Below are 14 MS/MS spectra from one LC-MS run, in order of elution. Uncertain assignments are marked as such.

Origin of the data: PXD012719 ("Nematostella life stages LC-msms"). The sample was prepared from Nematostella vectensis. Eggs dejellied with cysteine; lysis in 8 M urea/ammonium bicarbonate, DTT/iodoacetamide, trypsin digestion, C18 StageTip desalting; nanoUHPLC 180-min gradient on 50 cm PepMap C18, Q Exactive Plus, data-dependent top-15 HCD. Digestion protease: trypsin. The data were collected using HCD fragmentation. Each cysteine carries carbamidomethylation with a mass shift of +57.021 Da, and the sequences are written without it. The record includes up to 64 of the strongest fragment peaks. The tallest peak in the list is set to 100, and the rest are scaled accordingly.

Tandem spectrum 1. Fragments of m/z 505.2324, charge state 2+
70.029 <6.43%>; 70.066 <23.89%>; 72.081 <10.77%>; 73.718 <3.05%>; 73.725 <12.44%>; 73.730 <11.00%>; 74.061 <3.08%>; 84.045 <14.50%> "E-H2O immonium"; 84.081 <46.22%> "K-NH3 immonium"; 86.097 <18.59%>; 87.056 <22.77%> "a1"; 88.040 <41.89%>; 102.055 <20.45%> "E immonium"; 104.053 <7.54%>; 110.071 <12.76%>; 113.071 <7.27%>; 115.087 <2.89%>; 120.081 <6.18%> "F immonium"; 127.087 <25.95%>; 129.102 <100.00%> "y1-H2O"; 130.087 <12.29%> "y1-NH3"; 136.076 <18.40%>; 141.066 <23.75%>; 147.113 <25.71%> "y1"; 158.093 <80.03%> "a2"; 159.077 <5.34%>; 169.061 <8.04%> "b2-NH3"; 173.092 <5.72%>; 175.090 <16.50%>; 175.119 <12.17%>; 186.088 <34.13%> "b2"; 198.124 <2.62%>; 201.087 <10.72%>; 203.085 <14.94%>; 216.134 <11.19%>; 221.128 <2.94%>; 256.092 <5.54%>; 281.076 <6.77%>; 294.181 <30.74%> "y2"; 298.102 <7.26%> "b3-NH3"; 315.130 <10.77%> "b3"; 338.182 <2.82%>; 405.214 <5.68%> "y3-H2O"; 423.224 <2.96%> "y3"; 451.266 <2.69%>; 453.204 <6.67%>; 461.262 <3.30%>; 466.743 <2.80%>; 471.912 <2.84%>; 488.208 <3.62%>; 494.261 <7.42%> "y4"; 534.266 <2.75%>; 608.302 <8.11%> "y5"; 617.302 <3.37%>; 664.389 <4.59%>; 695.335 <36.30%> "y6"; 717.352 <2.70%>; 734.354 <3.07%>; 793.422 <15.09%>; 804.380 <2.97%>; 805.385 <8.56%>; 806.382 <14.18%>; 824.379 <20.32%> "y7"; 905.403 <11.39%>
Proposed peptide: NAESNAEFK
Posterior probability: 0.99
Theoretical neutral mass: 1008.4512 Da
Cleavages seen: 7 of 8
Organism: Nematostella vectensis

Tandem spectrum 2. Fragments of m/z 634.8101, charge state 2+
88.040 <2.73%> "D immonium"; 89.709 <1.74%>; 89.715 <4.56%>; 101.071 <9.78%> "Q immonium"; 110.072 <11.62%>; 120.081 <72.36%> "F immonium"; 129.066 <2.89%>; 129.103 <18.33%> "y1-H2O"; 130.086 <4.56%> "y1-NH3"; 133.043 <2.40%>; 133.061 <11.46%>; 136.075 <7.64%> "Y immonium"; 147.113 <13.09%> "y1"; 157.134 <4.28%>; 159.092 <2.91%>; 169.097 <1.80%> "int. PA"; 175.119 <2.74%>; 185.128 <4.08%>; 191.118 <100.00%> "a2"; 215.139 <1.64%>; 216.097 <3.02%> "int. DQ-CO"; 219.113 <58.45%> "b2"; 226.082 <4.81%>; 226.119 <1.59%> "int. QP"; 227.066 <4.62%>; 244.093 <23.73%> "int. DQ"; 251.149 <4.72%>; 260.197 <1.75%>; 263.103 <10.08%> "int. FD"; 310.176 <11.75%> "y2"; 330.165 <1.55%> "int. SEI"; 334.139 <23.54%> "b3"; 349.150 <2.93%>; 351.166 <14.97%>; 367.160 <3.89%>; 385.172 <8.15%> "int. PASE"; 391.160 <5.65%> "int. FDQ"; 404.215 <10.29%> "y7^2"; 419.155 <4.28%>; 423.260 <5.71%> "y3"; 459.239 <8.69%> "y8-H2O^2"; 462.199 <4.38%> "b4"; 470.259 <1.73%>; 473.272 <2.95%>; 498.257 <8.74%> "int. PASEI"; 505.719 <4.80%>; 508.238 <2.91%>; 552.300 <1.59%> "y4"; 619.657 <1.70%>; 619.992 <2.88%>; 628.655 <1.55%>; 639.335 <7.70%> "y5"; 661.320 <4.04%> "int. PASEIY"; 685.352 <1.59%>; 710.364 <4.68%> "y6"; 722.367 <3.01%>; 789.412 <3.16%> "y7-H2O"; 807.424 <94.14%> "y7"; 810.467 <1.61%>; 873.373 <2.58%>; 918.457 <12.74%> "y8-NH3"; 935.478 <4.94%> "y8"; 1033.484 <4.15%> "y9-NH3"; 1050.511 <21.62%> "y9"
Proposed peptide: AFDQPASEIYK
Posterior probability: 0.99
Theoretical neutral mass: 1267.6085 Da
Cleavages seen: 9 of 10
Organism: Nematostella vectensis

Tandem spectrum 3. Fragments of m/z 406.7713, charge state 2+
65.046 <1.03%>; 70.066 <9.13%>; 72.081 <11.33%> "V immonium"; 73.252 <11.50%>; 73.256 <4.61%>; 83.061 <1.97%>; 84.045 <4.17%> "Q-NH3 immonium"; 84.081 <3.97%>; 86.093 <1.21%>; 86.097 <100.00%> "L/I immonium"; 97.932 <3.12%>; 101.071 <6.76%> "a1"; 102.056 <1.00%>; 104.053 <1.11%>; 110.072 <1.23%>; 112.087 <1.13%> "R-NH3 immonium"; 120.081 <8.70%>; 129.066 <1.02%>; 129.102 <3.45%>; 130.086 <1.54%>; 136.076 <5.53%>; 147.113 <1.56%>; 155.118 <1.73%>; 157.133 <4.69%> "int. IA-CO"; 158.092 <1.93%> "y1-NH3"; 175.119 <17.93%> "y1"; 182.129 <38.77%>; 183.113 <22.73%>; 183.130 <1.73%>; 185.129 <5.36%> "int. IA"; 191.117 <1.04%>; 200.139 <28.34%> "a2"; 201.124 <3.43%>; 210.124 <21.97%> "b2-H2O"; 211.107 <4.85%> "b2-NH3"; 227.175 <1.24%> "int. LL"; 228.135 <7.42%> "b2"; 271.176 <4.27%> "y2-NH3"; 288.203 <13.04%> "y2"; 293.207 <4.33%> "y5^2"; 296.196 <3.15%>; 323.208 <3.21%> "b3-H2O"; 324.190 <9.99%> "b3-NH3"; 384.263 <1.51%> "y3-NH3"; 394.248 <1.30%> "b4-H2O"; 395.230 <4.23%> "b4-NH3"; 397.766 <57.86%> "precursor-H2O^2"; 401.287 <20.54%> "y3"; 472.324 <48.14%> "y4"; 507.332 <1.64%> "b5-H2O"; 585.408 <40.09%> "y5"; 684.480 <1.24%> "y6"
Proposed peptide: QVIALLR
Posterior probability: 0.99
Theoretical neutral mass: 811.5280 Da
Cleavages seen: 6 of 6
Organism: Nematostella vectensis

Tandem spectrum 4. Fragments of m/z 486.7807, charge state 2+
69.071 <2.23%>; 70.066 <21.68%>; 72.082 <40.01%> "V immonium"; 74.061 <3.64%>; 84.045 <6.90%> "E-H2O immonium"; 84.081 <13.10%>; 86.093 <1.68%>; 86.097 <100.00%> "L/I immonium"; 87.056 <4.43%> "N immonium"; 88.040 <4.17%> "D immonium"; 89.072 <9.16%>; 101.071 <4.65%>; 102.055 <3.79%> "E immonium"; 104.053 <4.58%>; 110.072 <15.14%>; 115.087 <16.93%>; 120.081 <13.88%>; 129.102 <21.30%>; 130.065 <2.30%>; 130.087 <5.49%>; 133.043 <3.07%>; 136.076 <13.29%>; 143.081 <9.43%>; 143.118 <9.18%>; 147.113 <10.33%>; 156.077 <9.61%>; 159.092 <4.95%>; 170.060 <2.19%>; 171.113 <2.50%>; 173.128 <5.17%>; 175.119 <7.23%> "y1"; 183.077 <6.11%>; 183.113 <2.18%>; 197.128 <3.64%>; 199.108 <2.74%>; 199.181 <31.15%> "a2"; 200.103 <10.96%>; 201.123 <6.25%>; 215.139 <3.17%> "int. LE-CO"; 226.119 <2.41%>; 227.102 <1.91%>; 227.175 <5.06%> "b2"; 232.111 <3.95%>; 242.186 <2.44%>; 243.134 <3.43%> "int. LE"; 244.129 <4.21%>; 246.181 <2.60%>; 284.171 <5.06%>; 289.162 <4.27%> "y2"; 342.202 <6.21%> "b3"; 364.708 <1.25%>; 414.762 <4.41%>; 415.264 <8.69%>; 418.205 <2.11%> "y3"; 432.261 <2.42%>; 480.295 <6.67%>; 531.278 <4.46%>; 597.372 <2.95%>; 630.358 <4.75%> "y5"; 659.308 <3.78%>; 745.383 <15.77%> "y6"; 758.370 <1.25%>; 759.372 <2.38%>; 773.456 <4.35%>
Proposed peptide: LIDVLENR isolated at M+1
Posterior probability: 0.80
Next best: AQLEVWVK 0.15
The evidence is split between these peptides.

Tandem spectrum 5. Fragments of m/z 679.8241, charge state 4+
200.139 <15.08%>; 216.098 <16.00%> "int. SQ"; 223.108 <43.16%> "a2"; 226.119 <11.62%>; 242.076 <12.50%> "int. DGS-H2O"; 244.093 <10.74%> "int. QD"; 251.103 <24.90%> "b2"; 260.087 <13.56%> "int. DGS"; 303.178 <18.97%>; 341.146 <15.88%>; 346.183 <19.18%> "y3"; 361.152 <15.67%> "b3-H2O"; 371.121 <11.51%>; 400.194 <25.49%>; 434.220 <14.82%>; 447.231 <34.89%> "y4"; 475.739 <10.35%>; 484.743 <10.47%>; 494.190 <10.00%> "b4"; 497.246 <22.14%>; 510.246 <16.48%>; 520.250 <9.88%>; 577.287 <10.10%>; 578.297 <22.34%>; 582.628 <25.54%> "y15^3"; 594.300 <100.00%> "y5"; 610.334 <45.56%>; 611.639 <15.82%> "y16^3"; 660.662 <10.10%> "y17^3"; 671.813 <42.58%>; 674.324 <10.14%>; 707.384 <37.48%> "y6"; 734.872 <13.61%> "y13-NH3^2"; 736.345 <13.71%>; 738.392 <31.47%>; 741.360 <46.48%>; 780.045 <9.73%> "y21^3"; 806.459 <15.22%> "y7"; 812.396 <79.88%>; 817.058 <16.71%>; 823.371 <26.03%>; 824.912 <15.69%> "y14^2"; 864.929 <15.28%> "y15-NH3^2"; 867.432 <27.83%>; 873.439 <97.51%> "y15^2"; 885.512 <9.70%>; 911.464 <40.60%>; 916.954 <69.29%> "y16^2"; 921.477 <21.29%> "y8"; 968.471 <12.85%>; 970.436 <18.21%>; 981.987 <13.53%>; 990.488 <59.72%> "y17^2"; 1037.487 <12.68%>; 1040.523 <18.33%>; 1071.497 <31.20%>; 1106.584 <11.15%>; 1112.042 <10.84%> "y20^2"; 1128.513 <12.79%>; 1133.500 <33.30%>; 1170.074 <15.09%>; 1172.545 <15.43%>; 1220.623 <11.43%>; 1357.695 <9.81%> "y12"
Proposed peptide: YSQDGSVFSPYQHNGKDVIFTGNR
Posterior probability: 0.99
Theoretical neutral mass: 2715.2677 Da
Cleavages seen: 14 of 23
Organism: Nematostella vectensis

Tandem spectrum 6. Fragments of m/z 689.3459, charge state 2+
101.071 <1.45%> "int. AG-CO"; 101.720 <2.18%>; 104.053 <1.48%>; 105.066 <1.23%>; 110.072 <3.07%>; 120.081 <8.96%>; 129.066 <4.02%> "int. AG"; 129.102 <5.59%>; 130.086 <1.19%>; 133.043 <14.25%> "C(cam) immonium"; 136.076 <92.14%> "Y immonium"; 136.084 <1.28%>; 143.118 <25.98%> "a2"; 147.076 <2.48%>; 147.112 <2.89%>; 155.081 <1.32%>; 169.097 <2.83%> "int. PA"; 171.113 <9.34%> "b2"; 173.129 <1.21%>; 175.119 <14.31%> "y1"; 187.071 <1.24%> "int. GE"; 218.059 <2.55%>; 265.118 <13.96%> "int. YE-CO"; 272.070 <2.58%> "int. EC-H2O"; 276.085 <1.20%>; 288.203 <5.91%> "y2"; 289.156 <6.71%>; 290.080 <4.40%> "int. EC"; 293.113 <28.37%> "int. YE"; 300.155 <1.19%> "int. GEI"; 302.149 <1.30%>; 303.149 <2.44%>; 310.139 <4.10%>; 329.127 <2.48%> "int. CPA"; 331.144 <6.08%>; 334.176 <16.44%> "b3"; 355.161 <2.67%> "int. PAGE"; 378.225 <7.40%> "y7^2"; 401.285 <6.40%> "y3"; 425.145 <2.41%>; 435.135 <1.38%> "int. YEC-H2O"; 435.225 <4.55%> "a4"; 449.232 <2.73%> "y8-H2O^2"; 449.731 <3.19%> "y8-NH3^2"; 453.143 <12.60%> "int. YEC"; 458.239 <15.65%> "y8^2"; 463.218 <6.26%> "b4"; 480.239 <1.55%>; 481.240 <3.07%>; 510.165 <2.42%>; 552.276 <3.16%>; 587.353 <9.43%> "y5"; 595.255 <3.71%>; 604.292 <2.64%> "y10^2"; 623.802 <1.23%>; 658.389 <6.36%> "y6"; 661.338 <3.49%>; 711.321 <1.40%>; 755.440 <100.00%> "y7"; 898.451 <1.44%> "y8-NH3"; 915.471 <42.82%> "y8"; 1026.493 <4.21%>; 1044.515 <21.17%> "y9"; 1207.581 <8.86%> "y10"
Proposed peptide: GIYECPAGEILR
Posterior probability: 0.99
Theoretical neutral mass: 1376.6758 Da
Cleavages seen: 9 of 11
Organism: Nematostella vectensis

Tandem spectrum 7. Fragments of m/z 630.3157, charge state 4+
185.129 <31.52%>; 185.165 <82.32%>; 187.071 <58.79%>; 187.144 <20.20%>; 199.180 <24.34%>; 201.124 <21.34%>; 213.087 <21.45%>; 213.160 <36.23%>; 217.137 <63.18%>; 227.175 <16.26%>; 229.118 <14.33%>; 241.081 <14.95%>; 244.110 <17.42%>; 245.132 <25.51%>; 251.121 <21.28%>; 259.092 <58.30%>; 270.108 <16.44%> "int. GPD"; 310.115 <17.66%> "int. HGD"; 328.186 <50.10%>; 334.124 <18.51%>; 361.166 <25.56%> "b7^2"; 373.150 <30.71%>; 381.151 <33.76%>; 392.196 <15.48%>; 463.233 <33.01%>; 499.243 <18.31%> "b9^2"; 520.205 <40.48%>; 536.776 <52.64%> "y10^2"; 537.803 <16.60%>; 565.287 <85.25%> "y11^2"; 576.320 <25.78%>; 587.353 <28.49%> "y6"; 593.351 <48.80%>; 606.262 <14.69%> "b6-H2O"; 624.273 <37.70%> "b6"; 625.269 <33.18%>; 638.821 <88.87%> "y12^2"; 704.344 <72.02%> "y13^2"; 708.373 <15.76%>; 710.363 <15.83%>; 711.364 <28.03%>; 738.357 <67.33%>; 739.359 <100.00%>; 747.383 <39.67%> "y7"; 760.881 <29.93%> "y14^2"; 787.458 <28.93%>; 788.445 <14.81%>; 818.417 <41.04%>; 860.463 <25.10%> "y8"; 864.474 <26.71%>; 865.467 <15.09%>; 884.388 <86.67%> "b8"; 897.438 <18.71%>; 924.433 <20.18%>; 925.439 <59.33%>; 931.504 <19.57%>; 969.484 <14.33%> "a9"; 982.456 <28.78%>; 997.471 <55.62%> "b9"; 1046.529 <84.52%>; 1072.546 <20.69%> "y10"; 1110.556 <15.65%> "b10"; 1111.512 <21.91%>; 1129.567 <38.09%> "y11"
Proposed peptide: NLHGDSPYLIMFGPDICGPGTKK isolated at M+1
Posterior probability: 0.90
Theoretical neutral mass: 2516.2192 Da
Cleavages seen: 11 of 22

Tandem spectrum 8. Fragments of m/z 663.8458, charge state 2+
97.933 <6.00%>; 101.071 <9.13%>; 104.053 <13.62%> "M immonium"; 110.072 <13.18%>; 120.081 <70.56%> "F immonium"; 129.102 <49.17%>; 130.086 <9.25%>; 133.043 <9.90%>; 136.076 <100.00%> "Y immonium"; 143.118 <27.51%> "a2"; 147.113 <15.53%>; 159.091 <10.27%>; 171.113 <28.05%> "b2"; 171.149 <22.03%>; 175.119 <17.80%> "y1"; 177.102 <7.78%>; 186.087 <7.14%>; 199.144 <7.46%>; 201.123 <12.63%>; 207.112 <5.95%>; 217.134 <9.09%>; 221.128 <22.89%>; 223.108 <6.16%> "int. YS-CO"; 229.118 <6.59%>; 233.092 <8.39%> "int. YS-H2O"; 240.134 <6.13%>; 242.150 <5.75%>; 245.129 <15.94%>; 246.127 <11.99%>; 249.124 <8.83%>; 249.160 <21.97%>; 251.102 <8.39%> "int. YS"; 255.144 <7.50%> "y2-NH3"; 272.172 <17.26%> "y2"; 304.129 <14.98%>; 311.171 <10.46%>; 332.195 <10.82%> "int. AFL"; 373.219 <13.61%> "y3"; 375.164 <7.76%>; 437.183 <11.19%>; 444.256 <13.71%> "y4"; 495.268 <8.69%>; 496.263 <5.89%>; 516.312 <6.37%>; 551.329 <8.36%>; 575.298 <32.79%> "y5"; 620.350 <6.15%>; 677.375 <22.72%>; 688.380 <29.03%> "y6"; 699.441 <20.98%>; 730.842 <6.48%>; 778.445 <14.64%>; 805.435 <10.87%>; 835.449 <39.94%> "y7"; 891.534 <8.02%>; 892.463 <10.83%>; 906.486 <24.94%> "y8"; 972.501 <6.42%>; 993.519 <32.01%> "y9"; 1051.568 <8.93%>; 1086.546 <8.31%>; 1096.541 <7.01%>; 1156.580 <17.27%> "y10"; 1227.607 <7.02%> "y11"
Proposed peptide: VAYSAFLMATPR
Posterior probability: 0.99
Theoretical neutral mass: 1325.6802 Da
Cleavages seen: 11 of 11
Organism: Nematostella vectensis
Further peaks fit a co-eluting peptide: LQNGYNAMGFSQGGQFLR, 3+, precursor 663.32. Ions: b2 242.150 | y5 620.350 | y6 677.375 | y7 805.435 | y8 892.463

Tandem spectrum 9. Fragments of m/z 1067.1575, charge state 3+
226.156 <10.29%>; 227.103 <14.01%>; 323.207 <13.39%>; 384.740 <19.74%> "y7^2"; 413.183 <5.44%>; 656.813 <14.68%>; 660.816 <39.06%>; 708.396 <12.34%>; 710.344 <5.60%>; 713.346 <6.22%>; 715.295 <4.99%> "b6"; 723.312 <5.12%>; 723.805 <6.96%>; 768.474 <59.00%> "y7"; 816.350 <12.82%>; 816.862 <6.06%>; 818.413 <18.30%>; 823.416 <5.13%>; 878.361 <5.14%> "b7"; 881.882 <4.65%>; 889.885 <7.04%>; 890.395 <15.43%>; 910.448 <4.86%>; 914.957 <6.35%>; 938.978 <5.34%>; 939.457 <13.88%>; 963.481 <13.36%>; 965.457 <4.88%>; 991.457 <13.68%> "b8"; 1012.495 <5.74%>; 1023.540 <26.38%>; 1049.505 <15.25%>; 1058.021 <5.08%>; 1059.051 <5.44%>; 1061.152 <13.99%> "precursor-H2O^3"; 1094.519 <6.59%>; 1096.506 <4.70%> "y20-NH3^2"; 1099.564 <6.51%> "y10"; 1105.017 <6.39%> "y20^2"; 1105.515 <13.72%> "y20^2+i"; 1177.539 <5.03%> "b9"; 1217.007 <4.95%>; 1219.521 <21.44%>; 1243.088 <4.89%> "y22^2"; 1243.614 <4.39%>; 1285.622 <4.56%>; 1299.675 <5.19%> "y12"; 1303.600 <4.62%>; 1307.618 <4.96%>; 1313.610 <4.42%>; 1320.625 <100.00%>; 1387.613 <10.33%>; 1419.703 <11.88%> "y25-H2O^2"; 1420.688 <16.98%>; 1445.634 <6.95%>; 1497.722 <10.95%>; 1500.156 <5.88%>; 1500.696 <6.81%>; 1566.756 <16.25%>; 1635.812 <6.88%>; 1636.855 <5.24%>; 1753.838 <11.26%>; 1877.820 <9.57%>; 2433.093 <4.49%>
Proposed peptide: NNDDKQYIWESDASSFSISEDPRGPTLK
Posterior probability: 0.90
Theoretical neutral mass: 3198.4742 Da
Cleavages seen: 7 of 27
Organism: Nematostella vectensis

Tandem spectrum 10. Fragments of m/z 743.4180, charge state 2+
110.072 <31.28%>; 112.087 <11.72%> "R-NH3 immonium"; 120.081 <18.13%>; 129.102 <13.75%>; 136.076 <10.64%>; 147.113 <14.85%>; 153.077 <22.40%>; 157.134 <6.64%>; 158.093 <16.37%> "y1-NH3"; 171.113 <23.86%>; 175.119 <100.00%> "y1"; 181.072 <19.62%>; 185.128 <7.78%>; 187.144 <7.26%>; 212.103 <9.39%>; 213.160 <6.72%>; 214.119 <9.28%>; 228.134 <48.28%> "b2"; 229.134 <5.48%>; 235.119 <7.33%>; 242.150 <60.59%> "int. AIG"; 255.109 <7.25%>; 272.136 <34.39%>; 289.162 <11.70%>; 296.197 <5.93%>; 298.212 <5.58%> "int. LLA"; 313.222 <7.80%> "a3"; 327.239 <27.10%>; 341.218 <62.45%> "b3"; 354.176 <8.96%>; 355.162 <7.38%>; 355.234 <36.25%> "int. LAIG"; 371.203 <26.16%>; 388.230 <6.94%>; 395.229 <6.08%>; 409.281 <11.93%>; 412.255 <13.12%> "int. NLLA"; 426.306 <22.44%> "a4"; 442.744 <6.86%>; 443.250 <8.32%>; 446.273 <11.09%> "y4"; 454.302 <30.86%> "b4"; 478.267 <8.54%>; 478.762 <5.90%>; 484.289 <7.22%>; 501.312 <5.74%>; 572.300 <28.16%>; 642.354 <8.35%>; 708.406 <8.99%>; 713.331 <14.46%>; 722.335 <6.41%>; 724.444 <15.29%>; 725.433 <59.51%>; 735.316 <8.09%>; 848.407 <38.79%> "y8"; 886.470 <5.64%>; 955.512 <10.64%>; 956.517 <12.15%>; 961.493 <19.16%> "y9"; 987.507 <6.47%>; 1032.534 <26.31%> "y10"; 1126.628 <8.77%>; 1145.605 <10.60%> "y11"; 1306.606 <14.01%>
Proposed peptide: LNLLAIGTEDGTLR
Posterior probability: 0.99
Theoretical neutral mass: 1484.8199 Da
Cleavages seen: 7 of 13
Organism: Nematostella vectensis

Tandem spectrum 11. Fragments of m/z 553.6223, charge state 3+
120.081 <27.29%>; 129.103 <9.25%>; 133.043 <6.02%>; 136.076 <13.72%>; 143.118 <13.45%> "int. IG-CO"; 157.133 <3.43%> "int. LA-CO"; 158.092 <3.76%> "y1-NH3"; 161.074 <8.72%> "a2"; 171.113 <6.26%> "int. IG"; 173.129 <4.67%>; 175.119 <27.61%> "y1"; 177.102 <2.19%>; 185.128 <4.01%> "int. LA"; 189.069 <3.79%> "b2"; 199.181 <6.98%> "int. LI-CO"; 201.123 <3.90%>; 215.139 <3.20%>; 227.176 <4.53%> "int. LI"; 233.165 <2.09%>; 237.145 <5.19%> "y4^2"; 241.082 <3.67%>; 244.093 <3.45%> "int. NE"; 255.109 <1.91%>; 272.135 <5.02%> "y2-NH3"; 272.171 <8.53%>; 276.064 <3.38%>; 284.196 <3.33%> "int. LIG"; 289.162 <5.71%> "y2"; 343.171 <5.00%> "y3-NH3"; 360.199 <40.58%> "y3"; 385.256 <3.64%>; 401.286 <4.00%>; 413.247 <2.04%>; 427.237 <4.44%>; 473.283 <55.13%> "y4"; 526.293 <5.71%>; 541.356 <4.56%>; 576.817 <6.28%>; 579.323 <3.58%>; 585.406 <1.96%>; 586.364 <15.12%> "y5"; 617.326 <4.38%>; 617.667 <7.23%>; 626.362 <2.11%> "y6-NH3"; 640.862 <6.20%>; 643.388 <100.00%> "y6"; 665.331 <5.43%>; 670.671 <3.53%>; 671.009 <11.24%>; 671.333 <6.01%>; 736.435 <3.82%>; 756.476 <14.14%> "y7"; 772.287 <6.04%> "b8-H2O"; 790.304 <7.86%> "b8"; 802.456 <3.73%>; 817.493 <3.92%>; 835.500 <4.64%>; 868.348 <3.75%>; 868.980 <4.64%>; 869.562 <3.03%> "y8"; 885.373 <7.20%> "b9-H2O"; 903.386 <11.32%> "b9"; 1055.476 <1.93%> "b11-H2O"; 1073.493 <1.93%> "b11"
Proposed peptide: GMGTNEAELIGILANR
Posterior probability: 0.99
Theoretical neutral mass: 1657.8458 Da
Cleavages seen: 9 of 15
Organism: Nematostella vectensis

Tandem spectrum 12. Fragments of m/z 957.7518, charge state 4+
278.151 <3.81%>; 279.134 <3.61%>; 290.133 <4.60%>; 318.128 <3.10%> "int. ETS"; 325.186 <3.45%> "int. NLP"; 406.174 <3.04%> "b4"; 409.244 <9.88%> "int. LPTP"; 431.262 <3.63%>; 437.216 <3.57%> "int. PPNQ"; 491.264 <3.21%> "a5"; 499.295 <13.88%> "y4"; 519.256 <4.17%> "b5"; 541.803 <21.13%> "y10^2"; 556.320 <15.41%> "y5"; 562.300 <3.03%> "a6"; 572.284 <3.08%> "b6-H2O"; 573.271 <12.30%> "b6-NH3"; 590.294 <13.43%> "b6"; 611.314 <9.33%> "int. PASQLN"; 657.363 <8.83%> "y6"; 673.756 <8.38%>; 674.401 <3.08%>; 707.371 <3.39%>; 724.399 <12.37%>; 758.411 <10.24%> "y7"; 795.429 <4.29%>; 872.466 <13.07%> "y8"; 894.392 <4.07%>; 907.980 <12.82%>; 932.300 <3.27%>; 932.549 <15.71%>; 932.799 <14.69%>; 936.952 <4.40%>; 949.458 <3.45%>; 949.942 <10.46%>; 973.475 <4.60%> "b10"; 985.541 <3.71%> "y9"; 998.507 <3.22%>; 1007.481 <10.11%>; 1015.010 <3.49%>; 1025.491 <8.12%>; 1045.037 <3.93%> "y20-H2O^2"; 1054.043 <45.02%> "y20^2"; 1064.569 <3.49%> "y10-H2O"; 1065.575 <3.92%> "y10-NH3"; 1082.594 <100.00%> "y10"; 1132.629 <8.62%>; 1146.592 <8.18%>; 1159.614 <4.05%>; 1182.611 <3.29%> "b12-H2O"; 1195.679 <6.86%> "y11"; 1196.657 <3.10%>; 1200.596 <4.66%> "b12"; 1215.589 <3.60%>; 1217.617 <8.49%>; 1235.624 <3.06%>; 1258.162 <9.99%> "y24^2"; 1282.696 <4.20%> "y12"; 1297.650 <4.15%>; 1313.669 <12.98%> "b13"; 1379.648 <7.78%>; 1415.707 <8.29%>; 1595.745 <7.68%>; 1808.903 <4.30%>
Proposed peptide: NSFGLAPASQLNLPTPLPPNQSAETSLPLNTTGPVQR
Posterior probability: 0.90
Theoretical neutral mass: 3826.9854 Da
Cleavages seen: 16 of 36
Organism: Nematostella vectensis

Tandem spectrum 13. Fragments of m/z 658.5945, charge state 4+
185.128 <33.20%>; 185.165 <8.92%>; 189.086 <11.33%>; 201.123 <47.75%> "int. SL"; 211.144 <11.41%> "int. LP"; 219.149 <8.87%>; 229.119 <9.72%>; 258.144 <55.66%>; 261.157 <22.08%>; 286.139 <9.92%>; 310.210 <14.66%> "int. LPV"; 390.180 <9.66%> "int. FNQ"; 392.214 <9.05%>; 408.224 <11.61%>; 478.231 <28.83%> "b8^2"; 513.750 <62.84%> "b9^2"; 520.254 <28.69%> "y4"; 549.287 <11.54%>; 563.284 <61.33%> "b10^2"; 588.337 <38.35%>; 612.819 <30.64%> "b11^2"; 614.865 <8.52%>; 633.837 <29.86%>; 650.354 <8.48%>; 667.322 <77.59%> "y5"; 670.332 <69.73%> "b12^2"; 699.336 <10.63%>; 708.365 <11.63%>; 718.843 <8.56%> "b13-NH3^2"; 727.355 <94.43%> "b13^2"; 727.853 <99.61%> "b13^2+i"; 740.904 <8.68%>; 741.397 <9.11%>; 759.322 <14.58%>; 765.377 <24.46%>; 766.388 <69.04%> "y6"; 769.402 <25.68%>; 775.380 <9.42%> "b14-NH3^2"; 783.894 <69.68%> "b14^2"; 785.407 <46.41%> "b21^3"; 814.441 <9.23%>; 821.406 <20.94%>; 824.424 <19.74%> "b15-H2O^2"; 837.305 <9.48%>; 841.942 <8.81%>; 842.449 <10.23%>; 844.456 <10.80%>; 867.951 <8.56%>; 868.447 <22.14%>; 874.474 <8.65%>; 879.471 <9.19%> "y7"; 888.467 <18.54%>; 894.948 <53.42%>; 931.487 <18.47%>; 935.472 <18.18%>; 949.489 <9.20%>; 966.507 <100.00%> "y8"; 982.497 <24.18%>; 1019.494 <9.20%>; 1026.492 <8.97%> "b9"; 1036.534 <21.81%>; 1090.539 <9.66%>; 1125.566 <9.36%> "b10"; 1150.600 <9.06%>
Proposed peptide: NCHPHLPVAVVDNLVSLVFNQMK
Posterior probability: 0.99
Theoretical neutral mass: 2630.3461 Da
Cleavages seen: 13 of 22
Organism: Nematostella vectensis

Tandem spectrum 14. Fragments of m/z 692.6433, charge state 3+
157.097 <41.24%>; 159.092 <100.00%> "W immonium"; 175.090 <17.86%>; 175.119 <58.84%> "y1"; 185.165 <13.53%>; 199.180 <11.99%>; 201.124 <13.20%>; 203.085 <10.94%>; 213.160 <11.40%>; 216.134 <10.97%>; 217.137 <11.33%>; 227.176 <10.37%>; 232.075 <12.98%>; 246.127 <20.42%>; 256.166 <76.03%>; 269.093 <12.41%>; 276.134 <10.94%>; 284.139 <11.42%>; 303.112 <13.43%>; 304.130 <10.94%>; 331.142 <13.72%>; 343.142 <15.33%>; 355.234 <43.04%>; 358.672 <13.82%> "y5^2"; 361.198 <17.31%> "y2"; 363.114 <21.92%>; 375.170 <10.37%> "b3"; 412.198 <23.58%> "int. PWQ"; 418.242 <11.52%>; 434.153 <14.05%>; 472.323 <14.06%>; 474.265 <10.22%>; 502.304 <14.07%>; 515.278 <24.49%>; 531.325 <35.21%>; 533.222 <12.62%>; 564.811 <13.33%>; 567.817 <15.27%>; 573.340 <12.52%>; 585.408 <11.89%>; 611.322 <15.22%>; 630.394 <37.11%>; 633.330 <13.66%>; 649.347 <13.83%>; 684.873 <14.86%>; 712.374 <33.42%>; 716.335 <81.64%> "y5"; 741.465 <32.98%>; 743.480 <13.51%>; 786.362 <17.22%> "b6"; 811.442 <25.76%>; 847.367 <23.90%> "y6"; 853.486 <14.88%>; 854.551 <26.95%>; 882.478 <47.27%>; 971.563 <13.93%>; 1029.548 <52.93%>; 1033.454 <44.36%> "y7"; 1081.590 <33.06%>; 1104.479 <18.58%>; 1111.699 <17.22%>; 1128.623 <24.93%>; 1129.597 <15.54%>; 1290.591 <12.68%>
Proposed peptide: CTLPWQWAWMPEEWR
Posterior probability: 0.90
Theoretical neutral mass: 2074.9182 Da
Cleavages seen: 7 of 14
Organism: Nematostella vectensis